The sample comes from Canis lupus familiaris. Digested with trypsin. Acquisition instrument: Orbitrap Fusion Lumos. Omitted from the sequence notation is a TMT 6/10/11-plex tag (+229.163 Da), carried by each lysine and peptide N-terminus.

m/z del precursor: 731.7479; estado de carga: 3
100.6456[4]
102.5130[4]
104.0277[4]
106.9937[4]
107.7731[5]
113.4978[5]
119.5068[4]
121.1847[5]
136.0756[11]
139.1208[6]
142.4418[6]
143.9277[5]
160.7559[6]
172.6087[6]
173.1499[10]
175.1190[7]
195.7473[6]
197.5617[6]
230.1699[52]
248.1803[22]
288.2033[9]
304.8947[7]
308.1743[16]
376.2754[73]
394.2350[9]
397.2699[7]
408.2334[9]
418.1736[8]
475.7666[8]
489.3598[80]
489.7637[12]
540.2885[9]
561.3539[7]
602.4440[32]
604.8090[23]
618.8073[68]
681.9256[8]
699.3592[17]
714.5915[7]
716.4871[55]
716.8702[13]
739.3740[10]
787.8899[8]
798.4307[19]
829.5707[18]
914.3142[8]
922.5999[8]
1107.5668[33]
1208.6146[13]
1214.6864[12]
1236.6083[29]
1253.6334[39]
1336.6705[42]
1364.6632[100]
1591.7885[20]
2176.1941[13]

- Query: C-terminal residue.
  K, lysine.

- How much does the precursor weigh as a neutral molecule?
  M = (m/z − 1.00728) × 3 = 2192.222 Da.

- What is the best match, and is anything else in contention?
  1. NRDTVYEEQINILK, confident, 99%

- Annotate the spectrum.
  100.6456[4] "?"
102.5130[4] "?"
104.0277[4] "?"
106.9937[4] "?"
107.7731[5] "?"
113.4978[5] "?"
119.5068[4] "?"
121.1847[5] "?"
136.0756[11] "Y immonium"
139.1208[6] "?"
142.4418[6] "?"
143.9277[5] "?"
160.7559[6] "?"
172.6087[6] "?"
173.1499[10] "?"
175.1190[7] "?"
195.7473[6] "?"
197.5617[6] "?"
230.1699[52] "intact tag"
248.1803[22] "?"
288.2033[9] "?"
304.8947[7] "?"
308.1743[16] "b3^2+"
376.2754[73] "y1"
394.2350[9] "?"
397.2699[7] "?"
408.2334[9] "b5^2+"
418.1736[8] "?"
475.7666[8] "?"
489.3598[80] "y2"
489.7637[12] "b6^2+"
540.2885[9] "?"
561.3539[7] "?"
602.4440[32] "y3"
604.8090[23] "?"
618.8073[68] "b8^2+"
681.9256[8] "?"
699.3592[17] "b4-NH3"
714.5915[7] "?"
716.4871[55] "y4"
716.8702[13] "?"
739.3740[10] "b10^2+"
787.8899[8] "b11-NH3^2+"
798.4307[19] "b5-NH3"
829.5707[18] "y5"
914.3142[8] "?"
922.5999[8] "?"
1107.5668[33] "b7"
1208.6146[13] "a8"
1214.6864[12] "?"
1236.6083[29] "b8"
1253.6334[39] "?"
1336.6705[42] "a9"
1364.6632[100] "b9"
1591.7885[20] "b11"
2176.1941[13] "?"

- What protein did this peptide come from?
  Unconventional myosin-Vb (MYO5B, A0A8P0T007), residues 618 to 631.

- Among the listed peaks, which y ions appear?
  y1, y2, y3, y4 and y5.

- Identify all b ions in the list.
  b3, b5, b6, b7, b8, b9, b10 and b11.